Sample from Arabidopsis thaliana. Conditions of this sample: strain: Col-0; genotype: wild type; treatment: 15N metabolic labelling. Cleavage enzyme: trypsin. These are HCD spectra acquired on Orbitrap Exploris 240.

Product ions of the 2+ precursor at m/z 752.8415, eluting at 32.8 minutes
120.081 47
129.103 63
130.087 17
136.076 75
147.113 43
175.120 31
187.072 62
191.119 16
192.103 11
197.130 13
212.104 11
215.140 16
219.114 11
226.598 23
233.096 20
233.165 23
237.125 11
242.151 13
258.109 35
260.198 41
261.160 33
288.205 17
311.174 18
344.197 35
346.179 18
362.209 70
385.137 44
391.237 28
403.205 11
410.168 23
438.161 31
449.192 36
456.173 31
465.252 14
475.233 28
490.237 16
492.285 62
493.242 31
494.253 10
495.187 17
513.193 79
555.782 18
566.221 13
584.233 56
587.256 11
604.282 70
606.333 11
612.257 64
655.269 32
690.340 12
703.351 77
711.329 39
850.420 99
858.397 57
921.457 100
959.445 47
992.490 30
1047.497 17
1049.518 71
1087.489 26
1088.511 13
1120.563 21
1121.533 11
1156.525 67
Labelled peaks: 175.12 (y1 +R), 346.18 (y3 +GN), 403.21 (y4 +G), 490.24 (y5 +S), 604.28 (y6 +N), 703.35 (y7 +V), 850.42 (y8 +F), 921.46 (y9 +A), 992.49 (y10 +A), 1049.52 (y11 +G), 1120.56 (y12 +A), 385.14 (b4), 456.17 (b5 +A), 513.19 (b6 +G), 584.23 (b7 +A), 655.27 (b8 +A), 587.26 (y6-17), 438.16 (b5-18), 495.19 (b6-18), 566.22 (b7-18), 187.07 (GE internal), 191.12 (AF-28 internal), 219.11 (AF internal), 258.11 (GEA internal), 120.08 (immonium F)
First choice: (pyro)-QSGEAGAAFVNSGGNR, 99%
PTMs: cyclisation to pyroglutamate on the N-terminus
Elemental formula: C61H93N21O24
Matched intensity: 47%
Cleavages seen: 11 of 15
Neutral mass: 1503.668 Da
Residues the ladder does not order: Q1-E4, G14-N15